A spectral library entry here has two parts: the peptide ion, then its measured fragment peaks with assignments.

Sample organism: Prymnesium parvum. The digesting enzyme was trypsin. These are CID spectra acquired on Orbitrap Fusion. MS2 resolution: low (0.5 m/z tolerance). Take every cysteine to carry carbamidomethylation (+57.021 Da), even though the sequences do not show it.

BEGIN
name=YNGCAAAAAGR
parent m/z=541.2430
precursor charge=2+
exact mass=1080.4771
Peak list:
175.10/83 (y1)
246.16/80
278.15/56 (b2)
303.35/103 (y3)
337.17/66
345.18/78
351.24/61
374.33/87 (y4)
378.13/50
413.24/57
434.25/70
434.78/259
435.24/68
442.22/57
445.31/168 (y5)
446.25/74
450.24/62
461.18/54
470.15/93
495.22/56 (b4)
498.28/79 (y6-H2O)
508.77/999
509.24/718
509.62/76
516.26/149 (y6)
523.24/748
523.78/62
524.22/86
524.59/51
531.38/68
531.79/378
532.21/619 (precursor-H2O^2)
532.75/276
559.32/65
587.42/86 (y7)
594.25/54
681.31/51
707.40/65
731.36/67
804.40/238 (y9)
END
Certainty: 99%

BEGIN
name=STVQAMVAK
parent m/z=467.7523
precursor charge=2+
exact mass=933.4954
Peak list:
143.07/39
147.11/55 (y1)
189.04/125 (b2)
218.19/44 (y2)
226.21/45
244.15/146
270.15/160 (b3-H2O)
317.33/66 (y3)
332.23/41
348.22/121
349.15/85
373.65/193 (y7^2)
374.14/121
414.12/43
416.24/56 (b4)
439.25/38
448.24/76 (y4)
450.20/202
450.71/65
455.22/40
456.20/57
458.76/999 (precursor-H2O^2)
459.25/778
459.77/88
461.29/45
462.13/144
487.16/42 (b5)
519.34/124 (y5)
568.20/44
569.30/69
618.28/41 (b6)
647.39/195 (y6)
648.30/90 (y6 13C)
652.27/43
657.37/39
692.35/58
717.31/48 (b7)
746.44/262 (y7)
747.48/116 (y7 13C)
751.42/47
END
Certainty: 99%

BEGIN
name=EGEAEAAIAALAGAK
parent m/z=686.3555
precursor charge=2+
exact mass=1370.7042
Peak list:
233.28/203
246.12/181
274.21/245
275.11/198
346.18/213 (y4)
459.32/289 (y5)
498.17/242 (b5-H2O)
516.19/201 (b5)
530.34/728 (y6)
531.24/154 (y6 13C)
569.26/359 (b6-H2O)
587.27/272 (b6)
601.40/999 (y7)
640.31/323 (b7-H2O)
643.26/174
658.34/288 (b7)
669.92/173
677.46/303 (precursor-H2O^2)
677.88/299
707.77/216
714.51/495 (y8)
720.34/156
748.39/177
753.39/215 (b8-H2O)
771.33/308 (b8)
785.52/592 (y9)
818.43/182
827.83/261
842.32/309 (b9)
842.69/157
856.62/674 (y10)
857.52/261 (y10 13C)
891.94/259
892.43/523
892.89/591
898.88/512
899.41/283
899.87/284
913.33/203 (b10)
985.59/303 (y11)
END
Certainty: 99%

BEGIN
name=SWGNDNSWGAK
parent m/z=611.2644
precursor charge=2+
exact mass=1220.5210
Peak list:
246.16/168 (a2)
274.13/289 (b2)
275.17/69
299.17/232
305.18/44
359.19/40
398.30/102
434.28/51
461.27/58 (y4)
488.27/50
518.24/69
518.73/70
548.26/77 (y5)
560.14/70 (b5)
561.29/83
567.75/46 (y10^2)
580.25/49
584.67/35
589.43/62
593.11/87
593.72/48
594.14/61
601.79/134
602.44/468 (precursor-H2O^2)
603.43/95
633.16/42
660.34/128
661.44/42
662.31/71 (y6)
674.45/97
777.42/69 (y7)
788.39/150
823.45/234
824.37/92
889.43/175
891.39/71 (y8)
922.55/266
923.49/148
948.47/999 (y9)
1035.56/44
END
Certainty: 99%

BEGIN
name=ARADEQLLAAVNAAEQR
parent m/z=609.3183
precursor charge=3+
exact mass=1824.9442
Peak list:
232.16/155
303.17/144 (y2)
360.26/125
371.15/98
390.24/162
429.75/100 (y8^2)
432.20/690 (y3)
444.30/135
449.23/125 (b8^2)
472.25/185
484.90/257 (b9^2)
503.23/605 (y4)
520.27/536 (b10^2)
521.52/271
569.33/130
569.83/405 (b11^2)
571.31/413
572.21/152
574.38/221 (y5)
575.37/194
591.21/278
599.72/399
600.23/999
641.30/192
642.25/174
643.38/147
646.35/504
647.38/165
662.37/433 (b13^2)
671.35/152 (b6)
688.35/609 (y6)
697.90/457 (b14^2)
762.32/107 (b15^2)
781.98/310
787.52/204 (y7)
826.38/159 (b16^2)
857.39/106
858.32/124 (y8)
929.41/142 (y9)
985.44/99
END
Certainty: 99%